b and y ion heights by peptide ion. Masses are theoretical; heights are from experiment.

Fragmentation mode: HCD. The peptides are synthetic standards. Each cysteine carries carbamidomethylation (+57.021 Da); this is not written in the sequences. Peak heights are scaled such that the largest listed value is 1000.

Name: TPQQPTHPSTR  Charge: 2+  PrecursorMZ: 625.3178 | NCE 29
175.119	30 y1
199.108	40 b2
327.166	30 b3
398.209	30 y7++
455.225	260 b4
460.251	300 y4
526.268	100 y9++
574.794	340 y10++
597.310	50 y5
790.384	90 b7
795.411	1000 y7
923.469	180 y8
1051.528	110 y9

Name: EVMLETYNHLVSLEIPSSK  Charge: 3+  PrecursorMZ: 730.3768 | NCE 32
147.113	60 y1
229.118	320 b2
234.145	120 y2
321.177	50 y3
360.159	120 b3
418.230	1000 y4
531.314	150 y5
602.285	10 b5
605.346	50 y11++
660.356	90 y6
662.367	50 y12++
743.899	60 y13++
773.440	60 y7
794.422	190 y14++
858.944	260 y15++
860.472	270 y8
915.486	240 y16++
959.541	210 y9
981.006	210 y17++
1072.625	120 y10
1209.684	70 y11
1323.727	40 y12

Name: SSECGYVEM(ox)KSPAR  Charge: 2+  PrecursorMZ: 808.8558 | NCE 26
175.071	70 b2
175.119	190 y1
343.209	640 y3
430.241	590 y4
464.145	80 b4
558.336	190 y5
577.287	90 y10++
657.302	1000 y11++
684.229	170 b6
705.371	420 y6
721.824	590 y12++
783.298	200 b7
834.414	760 y7
912.340	180 b8
933.482	530 y8
1096.546	210 y9
1153.567	500 y10
1187.471	70 b10
1274.503	230 b11
1313.598	210 y11
1442.593	50 b13

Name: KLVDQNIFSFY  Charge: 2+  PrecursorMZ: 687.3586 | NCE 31
182.081	840 y1
242.186	60 b2
329.150	940 y2
341.255	250 b3
349.695	140 b6++
416.182	90 y3
456.282	110 b4
523.287	90 b9++
584.340	170 b5
698.383	880 b6
811.467	1000 b7
958.536	420 b8
1045.568	640 b9
1192.636	100 b10

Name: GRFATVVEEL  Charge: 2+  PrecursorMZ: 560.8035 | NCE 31
132.102	390 y1
214.130	20 b2
261.145	60 y2
316.679	30 b6++
366.214	20 b7++
390.187	40 y3
432.235	40 b4
489.255	40 y4
533.283	140 b5
588.324	90 y5
632.352	710 b6
731.420	770 b7
860.462	1000 b8
989.505	400 b9

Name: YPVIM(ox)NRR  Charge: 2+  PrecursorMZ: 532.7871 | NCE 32
175.119	1000 y1
261.123	554 b2
296.653	36 y4++
331.220	54 y2
353.195	89 y5++
360.192	322 b3
451.255	768 y7++
473.276	179 b4
592.298	71 y4
705.382	143 y5
804.451	143 y6
890.455	161 b7

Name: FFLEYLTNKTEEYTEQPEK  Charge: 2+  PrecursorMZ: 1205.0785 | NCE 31
147.113	80 y1
276.155	80 y2
295.144	440 b2
373.208	1000 y3
408.228	140 b3
501.267	100 y4
537.271	190 b4
630.309	70 y5
700.334	120 b5
731.357	150 y6
798.873	40 y13++
813.418	90 b6
855.415	50 y14++
894.420	150 y7
914.466	50 b7
936.947	150 y15++
1001.468	120 y16++
1023.463	80 y8
1028.509	40 b8
1058.010	90 y17++
1132.026	60 b18++
1152.505	90 y9
1253.553	210 y10
1257.651	60 b10
1381.648	110 y11
1386.694	50 b11
1495.691	190 y12
1515.737	60 b12
1596.739	300 y13
1709.823	150 y14

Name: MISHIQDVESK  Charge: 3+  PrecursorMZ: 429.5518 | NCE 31
147.113	280 y1
234.145	890 y2
245.132	70 b2
363.187	170 y3
462.256	270 y4
469.223	80 b4
478.246	640 y8++
521.762	1000 y9++
577.283	260 y5
578.304	420 y10++
705.341	490 y6
818.425	760 y7
825.392	100 b7
955.484	90 y8
1042.516	20 y9

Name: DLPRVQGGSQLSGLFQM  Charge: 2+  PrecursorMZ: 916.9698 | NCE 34
150.058	231 y1
229.118	231 b2
278.117	1000 y2
326.171	26 b3
425.185	449 y3
455.741	38 b9++
482.272	295 b4
519.770	333 b10++
576.312	526 b11++
581.341	256 b5
619.828	141 b12++
648.339	410 b13++
704.881	128 b14++
709.399	654 b6
766.421	115 b7
778.415	38 b15++
823.442	192 b8
842.444	115 b16++
859.456	77 y16++
910.474	244 b9
1038.533	769 b10
1151.617	577 b11
1238.649	372 b12
1295.670	680 b13
1408.754	539 b14
1555.823	64 b15

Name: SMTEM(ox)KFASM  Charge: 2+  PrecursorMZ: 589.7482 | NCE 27
150.058	720 y1
219.080	630 b2
237.090	1000 y2
308.127	80 y3
320.127	190 b3
430.188	40 y7++
436.188	20 b7++
455.196	30 y4
471.707	230 b8++
480.712	470 y8++
546.232	100 y9++
583.291	210 y5
596.205	60 b5
730.326	440 y6
859.369	330 y7
871.369	130 b7
942.406	540 b8
960.417	880 y8
1029.438	170 b9

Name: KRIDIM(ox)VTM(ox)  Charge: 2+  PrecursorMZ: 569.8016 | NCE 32
166.053	880 y1
267.101	1000 y2
285.203	40 b2
366.169	60 y3
387.221	200 b6++
398.287	10 b3
436.755	150 b7++
487.279	130 b8++
513.205	30 y4
513.314	300 b4
626.398	190 b5
773.434	420 b6
872.502	360 b7
973.550	160 b8

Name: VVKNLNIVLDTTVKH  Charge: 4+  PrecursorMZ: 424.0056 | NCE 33
156.077	1000 y1
199.144	190 b2
242.648	50 y4++
284.172	550 y2
293.171	210 y5++
327.239	20 b3
334.708	60 b6++
350.685	170 y6++
383.240	190 y3
391.250	30 b7++
407.227	450 y7++
441.282	160 b4
456.261	20 y12+++
456.761	160 y8++
484.288	230 y4
498.959	20 y13+++
554.366	90 b5
585.336	330 y5
668.409	150 b6
700.362	500 y6
781.493	90 b7
813.446	360 y7
912.515	80 y8
1025.599	10 y9

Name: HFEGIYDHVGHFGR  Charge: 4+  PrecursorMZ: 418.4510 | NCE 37
175.119	190 y1
232.140	220 y2
258.638	90 y4++
270.477	30 y7+++
285.135	670 b2
287.148	60 y5++
336.682	40 y6++
379.209	430 y3
405.212	160 y7++
414.177	90 b3
462.725	50 y8++
471.199	320 b4
516.268	140 y4
544.257	50 y9++
573.289	1000 y5
584.283	120 b5
672.358	520 y6
809.417	80 y7
862.373	80 b7
924.443	40 y8
1087.507	10 y9

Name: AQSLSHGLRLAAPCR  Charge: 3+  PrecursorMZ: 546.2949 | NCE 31
175.119	40 y1
200.103	170 b2
287.135	40 b3
432.202	20 y3
503.239	20 y4
507.287	80 y9++
575.817	100 y10++
619.333	280 y11++
675.875	150 y12++
687.361	20 y6
719.391	1000 y13++
783.420	20 y14++